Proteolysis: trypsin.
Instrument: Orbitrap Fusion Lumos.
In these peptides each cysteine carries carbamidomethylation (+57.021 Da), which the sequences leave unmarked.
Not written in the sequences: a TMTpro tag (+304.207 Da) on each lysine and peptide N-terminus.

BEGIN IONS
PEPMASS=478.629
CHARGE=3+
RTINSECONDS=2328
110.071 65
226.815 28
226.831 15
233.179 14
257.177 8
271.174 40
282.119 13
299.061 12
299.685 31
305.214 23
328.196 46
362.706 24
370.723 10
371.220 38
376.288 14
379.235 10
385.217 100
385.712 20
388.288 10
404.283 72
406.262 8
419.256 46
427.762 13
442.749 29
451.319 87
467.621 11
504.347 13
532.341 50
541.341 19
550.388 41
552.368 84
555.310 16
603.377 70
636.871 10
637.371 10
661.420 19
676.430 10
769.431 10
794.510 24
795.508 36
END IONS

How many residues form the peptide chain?
Residue count: 8.

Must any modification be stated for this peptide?
Nope.

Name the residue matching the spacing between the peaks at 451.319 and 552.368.
The two peaks differ by 101.049; this matches threonine (T), residue mass 101.048.

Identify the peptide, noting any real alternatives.
- VHGGNITK (prob. 99%)

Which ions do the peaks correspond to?
* 110.07 = Imm-H
* 271.17 = b(2)++
* 299.69 = b(3)++
* 305.21 = whole tag
* 328.20 = b(4)++
* 376.29 = a(1)
* 385.22 = b(5)++
* 404.28 = b(1)
* 451.32 = y(1)
* 541.34 = b(2)
* 552.37 = y(2)
* 637.37 = b(4)-H2O
* 769.43 = b(5)

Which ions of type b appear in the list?
b1, b2, b3, b4 and b5.

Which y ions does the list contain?
y1 and y2.